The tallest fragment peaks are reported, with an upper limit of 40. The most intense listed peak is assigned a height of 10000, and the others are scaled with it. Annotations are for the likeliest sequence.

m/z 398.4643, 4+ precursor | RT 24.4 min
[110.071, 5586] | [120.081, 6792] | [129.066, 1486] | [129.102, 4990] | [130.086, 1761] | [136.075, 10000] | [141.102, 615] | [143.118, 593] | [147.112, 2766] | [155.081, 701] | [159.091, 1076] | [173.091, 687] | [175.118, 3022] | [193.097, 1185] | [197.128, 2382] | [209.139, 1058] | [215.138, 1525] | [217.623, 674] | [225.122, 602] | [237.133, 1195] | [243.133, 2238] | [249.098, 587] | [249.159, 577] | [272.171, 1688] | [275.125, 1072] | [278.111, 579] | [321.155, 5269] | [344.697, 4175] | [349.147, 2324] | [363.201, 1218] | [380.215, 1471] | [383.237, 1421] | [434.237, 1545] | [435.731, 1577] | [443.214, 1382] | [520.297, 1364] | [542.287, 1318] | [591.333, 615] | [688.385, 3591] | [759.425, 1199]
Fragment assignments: [(110.07, "imm H"), (129.07, "b2"), (129.10, "y1-H2O"), (130.09, "y1-NH3"), (136.08, "imm Y"), (147.11, "y1"), (209.14, "internal-HV-CO"), (215.14, "internal-IE-CO"), (225.12, "internal-IE-H2O"), (237.13, "internal-HV"), (243.13, "internal-IE"), (275.13, "internal-HH"), (278.11, "internal-GGY"), (321.16, "a4"), (344.70, "y6^2"), (349.15, "b4"), (380.22, "y7^2"), (383.24, "y3"), (435.73, "y8-H2O^2"), (443.21, "internal-PAHH"), (520.30, "y4"), (591.33, "y5"), (688.39, "y6"), (759.43, "y7")]
Best candidate: AGGYIQIEAPAHHVK
How sure: 0.99
Other contenders: none close
Formula: C72H111N21O20; Calculated monoisotopic mass: 1589.8314 Da; Bonds covered: 8 of 14; Neutral mass: 1589.828 Da

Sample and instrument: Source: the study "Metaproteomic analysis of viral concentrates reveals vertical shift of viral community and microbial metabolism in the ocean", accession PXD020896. Experimental condition: organism: marine metagenome; material: seawater viral concentrate; extract: exoproteins 10 kDa to 0.2 µm, TCA/acetone precipitated. Digestion of the proteins employed trypsin. Fragmentation: HCD; instrument: Q Exactive.